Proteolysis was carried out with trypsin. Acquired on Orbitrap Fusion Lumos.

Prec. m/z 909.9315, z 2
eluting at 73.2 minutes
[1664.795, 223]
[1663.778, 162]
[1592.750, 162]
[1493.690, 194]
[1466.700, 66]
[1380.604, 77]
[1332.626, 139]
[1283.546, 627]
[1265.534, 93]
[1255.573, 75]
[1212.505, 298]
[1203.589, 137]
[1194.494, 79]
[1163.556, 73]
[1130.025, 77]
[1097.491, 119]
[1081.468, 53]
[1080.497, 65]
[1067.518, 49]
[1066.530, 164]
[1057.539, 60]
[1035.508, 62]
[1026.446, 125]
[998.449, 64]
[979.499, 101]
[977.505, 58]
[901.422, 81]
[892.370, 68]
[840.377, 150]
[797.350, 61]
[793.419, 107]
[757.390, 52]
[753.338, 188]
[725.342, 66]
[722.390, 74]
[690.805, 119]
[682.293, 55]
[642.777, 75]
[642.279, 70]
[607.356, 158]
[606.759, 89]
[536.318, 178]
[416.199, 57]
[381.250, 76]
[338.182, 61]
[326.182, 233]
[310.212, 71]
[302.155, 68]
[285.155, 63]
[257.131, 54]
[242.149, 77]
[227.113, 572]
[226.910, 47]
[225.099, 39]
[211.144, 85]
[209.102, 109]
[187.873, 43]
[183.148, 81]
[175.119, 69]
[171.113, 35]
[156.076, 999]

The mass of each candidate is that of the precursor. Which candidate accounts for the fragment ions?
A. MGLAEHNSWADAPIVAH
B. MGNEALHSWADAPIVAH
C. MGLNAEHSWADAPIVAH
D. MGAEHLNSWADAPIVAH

C
Ion types: b and y; matched: 23 for A, 23 for B, 26 for C and 22 for D.

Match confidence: 99%
Fragment matches: 156.08: y1+; 171.11: internal GL; 183.15: internal PI-CO; 209.10: y2-H2O+; 211.14: internal PI; 225.10: internal HS; 227.11: y2+; 285.16: internal GLN; 302.16: b3+; 310.21: internal PIV; 326.18: y3+; 381.25: internal APIV; 416.20: b4+; 536.32: y5+; 606.76: b11++; 607.36: y6+; 642.28: b12++; 642.78: b12++ iso1; 682.29: b13-NH3++; 690.81: b13++; 722.39: y7+; 725.34: a7+; 753.34: b7+; 793.42: y8+; 840.38: b8+; 901.42: prec-NH3++; 979.50: y9+; 998.45: a9+; 1026.45: b9+; 1066.53: y10+; 1097.49: b10+; 1194.49: b11-H2O+; 1203.59: y11+; 1212.51: b11+; 1265.53: b12-H2O+; 1283.55: b12+; 1332.63: y12+; 1380.60: b13+; 1493.69: b14+; 1592.75: b15+; 1663.78: b16+; 1664.80: b16+ iso1